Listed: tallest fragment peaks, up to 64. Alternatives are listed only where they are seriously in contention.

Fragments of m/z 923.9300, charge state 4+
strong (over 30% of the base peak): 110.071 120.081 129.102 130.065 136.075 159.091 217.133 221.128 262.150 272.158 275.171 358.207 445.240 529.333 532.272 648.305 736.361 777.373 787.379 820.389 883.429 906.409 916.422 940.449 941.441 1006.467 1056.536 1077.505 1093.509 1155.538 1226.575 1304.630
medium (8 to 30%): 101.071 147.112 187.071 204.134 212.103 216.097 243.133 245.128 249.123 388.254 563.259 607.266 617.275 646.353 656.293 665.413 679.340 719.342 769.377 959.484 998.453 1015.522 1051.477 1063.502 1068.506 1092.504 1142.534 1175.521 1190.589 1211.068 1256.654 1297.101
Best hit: TFGGFASSSFGEQKPTGTFSSGGGSVASQGFGFSSPNK via the M+1 peak
Conf.: 90%
Molecular formula: C163H235N43O56; Calculated monoisotopic mass: 3690.6863 Da; Share of listed intensity explained: 36%; Bonds covered: 12 of 37; Source protein: Nuclear pore complex protein Nup214 (NUP214, P35658); Protein's organism: Homo sapiens; Neutral mass: 3691.691 Da (M+1 peak); Residues whose order the peaks leave open: T1-F2, G3-V26, P36-N37
Peak assignments: y1 147.11; y3 358.21; y4 445.24; y5 532.27; y6 679.34; y7 736.36; y8 883.43; y9 940.45; y10 1068.51; y11 1155.54; y12 1226.58; b2 249.12; y1-18 129.10; y10-17 1051.48; b6-18 563.26; a2 221.13; imm(Q) 101.07; imm(F) 120.08

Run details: This sample is of Homo sapiens origin. Recorded for this sample: strain: HEK293; material: cells; extract: total proteome; method: SILAC labelling; fraction: 08. For digestion, trypsin was used. Fragmented using HCD.